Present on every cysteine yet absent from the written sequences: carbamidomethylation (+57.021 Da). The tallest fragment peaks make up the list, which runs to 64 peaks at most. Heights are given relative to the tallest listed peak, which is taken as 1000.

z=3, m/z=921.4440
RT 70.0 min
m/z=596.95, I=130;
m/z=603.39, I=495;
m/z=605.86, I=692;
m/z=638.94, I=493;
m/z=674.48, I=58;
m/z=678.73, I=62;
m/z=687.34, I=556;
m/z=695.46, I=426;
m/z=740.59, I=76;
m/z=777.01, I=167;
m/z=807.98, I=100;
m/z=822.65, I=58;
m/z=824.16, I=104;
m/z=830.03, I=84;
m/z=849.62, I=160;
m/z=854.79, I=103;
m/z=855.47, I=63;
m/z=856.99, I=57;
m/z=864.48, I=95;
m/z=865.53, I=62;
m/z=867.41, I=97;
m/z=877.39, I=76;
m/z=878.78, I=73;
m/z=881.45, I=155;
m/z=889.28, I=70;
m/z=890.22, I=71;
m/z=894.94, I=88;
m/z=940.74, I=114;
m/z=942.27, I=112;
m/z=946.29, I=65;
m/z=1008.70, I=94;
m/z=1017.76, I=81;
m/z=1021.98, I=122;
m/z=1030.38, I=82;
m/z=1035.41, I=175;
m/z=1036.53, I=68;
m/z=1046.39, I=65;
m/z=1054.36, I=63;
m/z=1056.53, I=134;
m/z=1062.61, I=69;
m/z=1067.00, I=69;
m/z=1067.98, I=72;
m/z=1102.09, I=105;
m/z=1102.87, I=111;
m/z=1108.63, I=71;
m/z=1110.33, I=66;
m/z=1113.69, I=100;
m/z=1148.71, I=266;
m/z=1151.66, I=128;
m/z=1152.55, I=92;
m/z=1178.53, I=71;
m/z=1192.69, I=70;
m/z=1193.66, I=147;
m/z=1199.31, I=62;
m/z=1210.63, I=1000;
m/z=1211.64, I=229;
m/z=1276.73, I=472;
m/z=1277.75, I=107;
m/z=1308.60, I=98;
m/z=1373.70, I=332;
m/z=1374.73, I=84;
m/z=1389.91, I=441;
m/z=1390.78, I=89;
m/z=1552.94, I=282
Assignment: [-17.0265]-QRPGQGLEWIGAIYPGNSDTSYNQK
How sure: confident
Also possible: -
Modified residues: cyclisation to pyroglutamate on the N-terminus
Calculated monoisotopic mass: 2761.3096 Da
Mass error: +0.2 ppm
Bond coverage: 15 of 24
Source protein: Immunoglobulin heavy variable V1-5 (Ighv1-5, A0A0A6YWG2)
Residues: 58-82
Organism: Mus musculus
Neutral mass: 2761.310 Da
What each peak is:
mz,ion
1210.63,y11
605.86,y11^2+
687.34,y12^2+
603.39,b11^2+
638.94,b12^2+
1276.73,b12
1389.91,b13
695.46,b13^2+
1373.70,y12
1552.94,b14
1148.71,b10
1211.64,y11 13C
1035.41,b9
777.01,b14^2+
849.62,b8
1193.66,y11-17
1056.53,y9
1021.98,y18^2+
942.27,y8
1277.75,b12 13C
1113.69,y10
807.98,y15^2+
1308.60,b24^2+
864.48,y16^2+
1390.78,b13 13C
1374.73,y12 13C
740.59,y6
1192.69,y11-18
1062.61,b20^2+
1036.53,b9 13C
855.47,y7

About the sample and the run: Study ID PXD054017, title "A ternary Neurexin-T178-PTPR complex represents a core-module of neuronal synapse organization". Organisms in this study: Mus musculus and Rattus norvegicus. Sample details: material: brain membrane fraction; genotype: HA-CBLN1 knock-in; treatment: affinity purification with anti-HA-CBLN1; method: Orbitrap Elite, CID top10. Proteins were cut into peptides with trypsin. Fragment masses are of low resolution, good to about 0.5 m/z.